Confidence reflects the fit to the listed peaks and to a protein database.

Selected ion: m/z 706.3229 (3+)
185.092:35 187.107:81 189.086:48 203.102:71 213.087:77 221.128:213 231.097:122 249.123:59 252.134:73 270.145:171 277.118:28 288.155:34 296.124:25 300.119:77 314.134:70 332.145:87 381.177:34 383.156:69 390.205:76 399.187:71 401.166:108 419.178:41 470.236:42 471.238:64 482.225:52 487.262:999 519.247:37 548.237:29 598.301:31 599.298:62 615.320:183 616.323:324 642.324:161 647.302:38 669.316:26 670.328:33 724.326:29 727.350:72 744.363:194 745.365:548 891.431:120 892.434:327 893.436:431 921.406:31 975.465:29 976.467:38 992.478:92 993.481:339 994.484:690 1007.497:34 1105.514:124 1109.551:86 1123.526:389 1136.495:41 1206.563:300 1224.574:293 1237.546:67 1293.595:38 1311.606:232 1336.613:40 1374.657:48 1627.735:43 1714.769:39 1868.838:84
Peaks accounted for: y6 = 669.32 | y8 +HD = 921.41 | y10 +SQ = 1136.50 | y11 +T = 1237.55 | y12 +V = 1336.61 | y14 +YQ = 1627.74 | y15 +S = 1714.77 | y17 +GP = 1868.84 | b2 +TF = 249.12 | y13-17(2+) = 724.33 | a2 = 221.13
Ranking:
* TFGPSYQVTSQHDNSFSSK (probable, 90%)
Monoisotopic mass: 2115.9498 Da
Precursor error: -1.4 ppm
Bond coverage: 8 of 18
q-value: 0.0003
Order taken from the database: T1-F2, G3-P4, Y6-Q7, S10-Q11, H12-D13, N14-K19

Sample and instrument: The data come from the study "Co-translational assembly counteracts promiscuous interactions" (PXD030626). Sample origin: Saccharomyces cerevisiae. Strep-Tactin affinity pull-down eluates reduced (TCEP), alkylated (IAA), S-trap tryptic digestion, OASIS desalting; nano-LC C18 (50 cm) 90 min gradient, data-dependent HCD on Orbitrap Fusion Lumos. Conditions of this sample: material: affinity pull-down eluate. The protease used was trypsin. The experiment used Orbitrap Fusion Lumos as its mass spectrometer. These are deconvoluted peaks, so an ion of higher charge, the precursor included, can appear at its 1+ m/z.